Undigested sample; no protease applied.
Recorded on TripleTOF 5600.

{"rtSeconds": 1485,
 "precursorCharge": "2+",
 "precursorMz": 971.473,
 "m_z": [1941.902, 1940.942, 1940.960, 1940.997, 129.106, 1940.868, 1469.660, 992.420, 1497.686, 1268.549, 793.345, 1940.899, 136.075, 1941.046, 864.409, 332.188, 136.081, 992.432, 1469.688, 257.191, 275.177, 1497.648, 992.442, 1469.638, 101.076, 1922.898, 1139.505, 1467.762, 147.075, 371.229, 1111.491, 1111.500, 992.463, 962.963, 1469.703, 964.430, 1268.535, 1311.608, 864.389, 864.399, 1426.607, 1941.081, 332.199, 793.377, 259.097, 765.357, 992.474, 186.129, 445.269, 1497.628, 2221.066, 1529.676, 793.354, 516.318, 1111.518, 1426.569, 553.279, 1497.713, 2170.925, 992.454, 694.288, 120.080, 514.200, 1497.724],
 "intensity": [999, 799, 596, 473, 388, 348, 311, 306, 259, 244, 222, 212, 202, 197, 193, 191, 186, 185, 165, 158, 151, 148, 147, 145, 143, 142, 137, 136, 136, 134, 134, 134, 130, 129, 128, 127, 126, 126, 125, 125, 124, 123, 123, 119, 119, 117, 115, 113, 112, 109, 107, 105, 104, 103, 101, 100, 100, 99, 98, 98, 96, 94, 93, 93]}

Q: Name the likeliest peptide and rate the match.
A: DSGRDYVAQFEASALGKQ (0.99)

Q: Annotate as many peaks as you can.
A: 120.080 is imm. F, 136.075 is imm. Y, 147.075 is y1, 332.188 is y3, 445.269 is y4, 516.318 is y5, 694.288 is b6, 793.345 is b7, 864.389 is b8, 962.963 is p-NH3(2+), 992.442 is b9, 1111.518 is a10, 1139.505 is b10, 1268.549 is b11, 1426.607 is b13, 1469.660 is a14, 1497.648 is b14

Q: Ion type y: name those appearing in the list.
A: y1, y3, y4 and y5.

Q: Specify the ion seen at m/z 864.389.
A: That's b8 at m/z 864.389, in other words the first 8 residues (DSGRDYVA), charge 1+.

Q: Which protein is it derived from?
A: Apolipoprotein A-I (APOA1, P15497, Bos taurus), residues 47 to 64.

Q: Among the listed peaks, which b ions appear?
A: b6, b7, b8, b9, b10, b11, b13 and b14.